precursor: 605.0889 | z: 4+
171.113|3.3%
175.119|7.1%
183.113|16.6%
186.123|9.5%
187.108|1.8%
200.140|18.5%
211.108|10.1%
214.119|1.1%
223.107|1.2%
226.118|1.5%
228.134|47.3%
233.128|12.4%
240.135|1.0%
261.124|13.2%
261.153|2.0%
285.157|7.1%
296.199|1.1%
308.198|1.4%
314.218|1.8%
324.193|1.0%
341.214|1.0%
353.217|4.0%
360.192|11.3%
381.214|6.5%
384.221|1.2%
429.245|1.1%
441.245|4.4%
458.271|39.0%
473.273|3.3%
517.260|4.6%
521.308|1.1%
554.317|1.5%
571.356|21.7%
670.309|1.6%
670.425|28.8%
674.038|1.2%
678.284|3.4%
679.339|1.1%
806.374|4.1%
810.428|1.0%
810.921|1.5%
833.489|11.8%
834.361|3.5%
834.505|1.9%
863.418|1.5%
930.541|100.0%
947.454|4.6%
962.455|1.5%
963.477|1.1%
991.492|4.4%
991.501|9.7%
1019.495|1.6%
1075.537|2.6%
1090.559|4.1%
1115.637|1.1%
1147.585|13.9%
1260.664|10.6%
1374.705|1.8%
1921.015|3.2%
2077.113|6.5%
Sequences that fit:
* INLGVGAYRDDKGKPYVLPSVR: secure, 99%
Modifications: none | Precursor error: +1.6 ppm | Explained intensity: 77% | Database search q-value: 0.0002 | Observed mass: 2416.326 Da
Fragment ions:
m/z 930.54: y8+
m/z 228.13: b2+
m/z 458.27: y4+
m/z 670.43: y6+
m/z 571.36: y5+
m/z 200.14: a2+
m/z 261.12: int(PY)
m/z 233.13: int(PY-CO)
m/z 833.49: y7+
m/z 360.19: int(PYV)
m/z 211.11: b2-NH3+
m/z 186.12: int(KG)
m/z 175.12: y1+
m/z 285.16: int(NLG)
m/z 381.21: b4-NH3+
m/z 2077.11: y19+
m/z 441.25: y4-NH3+
m/z 473.27: int(PYVL)
m/z 171.11: int(LG)
m/z 1921.02: y17+
m/z 314.22: int(KGK)
m/z 187.11: int(SV)
m/z 384.22: int(NLGV)
m/z 674.04: y18+++
m/z 214.12: int(GVG)
m/z 429.25: int(DKGK)
m/z 521.31: y9-NH3++
m/z 341.21: b3+
m/z 324.19: b3-NH3+

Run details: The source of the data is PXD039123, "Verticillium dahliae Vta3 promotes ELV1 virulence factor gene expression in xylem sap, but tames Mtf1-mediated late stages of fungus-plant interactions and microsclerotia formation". The sample comes from Verticillium dahliae JR2. Recorded for this sample: strain: JR2; material: mycelium; medium: potato dextrose medium; time: 5 days growth; extract: GFP-Trap pull-down eluate. Proteins were subjected to digestion with trypsin. The peptides were measured on Q Exactive HF. Charge deconvolution was applied to those fragments whose charge was readable.